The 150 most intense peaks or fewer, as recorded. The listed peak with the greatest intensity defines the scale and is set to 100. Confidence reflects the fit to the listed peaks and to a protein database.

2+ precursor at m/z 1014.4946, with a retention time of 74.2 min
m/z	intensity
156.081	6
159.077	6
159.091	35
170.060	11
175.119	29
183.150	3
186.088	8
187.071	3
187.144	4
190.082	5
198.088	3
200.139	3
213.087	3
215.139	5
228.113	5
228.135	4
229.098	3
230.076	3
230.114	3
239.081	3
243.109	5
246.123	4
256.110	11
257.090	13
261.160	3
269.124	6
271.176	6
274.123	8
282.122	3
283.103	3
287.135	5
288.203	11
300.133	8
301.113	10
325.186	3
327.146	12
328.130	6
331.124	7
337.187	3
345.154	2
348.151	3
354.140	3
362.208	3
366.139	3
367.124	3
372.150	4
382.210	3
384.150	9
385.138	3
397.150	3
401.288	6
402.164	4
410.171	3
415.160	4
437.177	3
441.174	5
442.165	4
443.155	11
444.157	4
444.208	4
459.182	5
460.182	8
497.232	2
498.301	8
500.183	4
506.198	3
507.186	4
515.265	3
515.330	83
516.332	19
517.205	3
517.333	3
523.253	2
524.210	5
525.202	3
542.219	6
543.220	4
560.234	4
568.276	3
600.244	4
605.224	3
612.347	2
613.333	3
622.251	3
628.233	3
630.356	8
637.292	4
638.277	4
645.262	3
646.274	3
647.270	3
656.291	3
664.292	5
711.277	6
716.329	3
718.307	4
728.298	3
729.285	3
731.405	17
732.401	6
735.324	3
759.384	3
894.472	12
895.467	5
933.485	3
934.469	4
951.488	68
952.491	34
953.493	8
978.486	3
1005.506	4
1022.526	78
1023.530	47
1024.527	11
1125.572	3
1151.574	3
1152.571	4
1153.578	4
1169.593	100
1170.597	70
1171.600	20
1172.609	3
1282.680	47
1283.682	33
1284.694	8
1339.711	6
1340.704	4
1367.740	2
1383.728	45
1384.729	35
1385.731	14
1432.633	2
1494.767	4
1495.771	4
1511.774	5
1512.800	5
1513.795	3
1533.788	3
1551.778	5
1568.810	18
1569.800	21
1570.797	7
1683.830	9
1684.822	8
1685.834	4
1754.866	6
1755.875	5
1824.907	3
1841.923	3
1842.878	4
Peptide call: WSADGQTLFAGYTDNIIR - very high
Elemental formula: C91H134N24O29 | Monoisotopic mass: 2026.9749 Da | Precursor mass error: -0.1 ppm | Backbone bonds with an ion: 16 of 17 | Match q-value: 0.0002 | Protein: Guanine nucleotide-binding protein subunit beta-like protein (MMYC01_202663, A0A175WCS6) | Termini: one end was not made by the enzyme
Interpreted peaks: 159.077 [internal SA], 159.091 [immonium W], 175.119 [y1], 186.088 [internal GQ], 187.071 [internal AD], 187.144 [internal TL-28], 200.139 [internal NI-28], 215.139 [internal TL], 228.135 [internal NI], 230.076 [internal DN], 230.114 [internal QT], 246.123 [a2], 256.110 [b2-18], 261.160 [internal LF], 269.124 [internal GQT-18], 271.176 [y2-17], 287.135 [internal GQT], 288.203 [y2], 301.113 [internal DGQ], 327.146 [b3-18], 331.124 [internal TDN], 345.154 [b3], 362.208 [internal TLF], 372.150 [internal ADGQ], 401.288 [y3], 402.164 [internal DGQT], 444.208 [internal TDNI], 460.182 [b4], 498.301 [y4-17], 515.330 [y4], 516.332 [y4 isotope], 517.205 [b5], 517.333 [y4 2nd isotope], 612.347 [y5-18], 613.333 [y5-17], 628.233 [b6-17], 630.356 [y5], 645.262 [b6], 728.298 [b7-18], 729.285 [b7-17], 731.405 [y6], 894.472 [y7], 895.467 [y7 isotope], 933.485 [y8-18], 934.469 [y8-17], 951.488 [y8], 952.491 [y8 isotope], 953.493 [y8 2nd isotope], 1022.526 [y9], 1023.530 [y9 isotope], 1024.527 [y9 2nd isotope], 1151.574 [y10-18], 1152.571 [y10-17], 1153.578 [y10-17 isotope], 1169.593 [y10], 1170.597 [y10 isotope], 1171.600 [y10 2nd isotope], 1172.609 [y10 3rd isotope], 1282.680 [y11], 1283.682 [y11 isotope], 1284.694 [y11 2nd isotope], 1383.728 [y12], 1384.729 [y12 isotope], 1385.731 [y12 2nd isotope], 1494.767 [y13-17], 1495.771 [y13-17 isotope], 1511.774 [y13], 1551.778 [y14-17], 1568.810 [y14], 1683.830 [y15], 1684.822 [y15 isotope], 1685.834 [y15 2nd isotope], 1754.866 [y16], 1755.875 [y16 isotope]

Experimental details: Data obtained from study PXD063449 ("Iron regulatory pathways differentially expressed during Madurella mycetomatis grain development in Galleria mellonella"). The sample comes from Madurella mycetomatis. Sample conditions: strain: MM55; material: mycelia; treatment: iron limitation; time: 7 days; medium: iron-deplete yeast nitrogen base with glucose and glutamine, pH 6.5; extract: SDS lysate, FASP tryptic digest. Cleavage enzyme: trypsin. Fragment spectra were generated by HCD and measured on Q Exactive.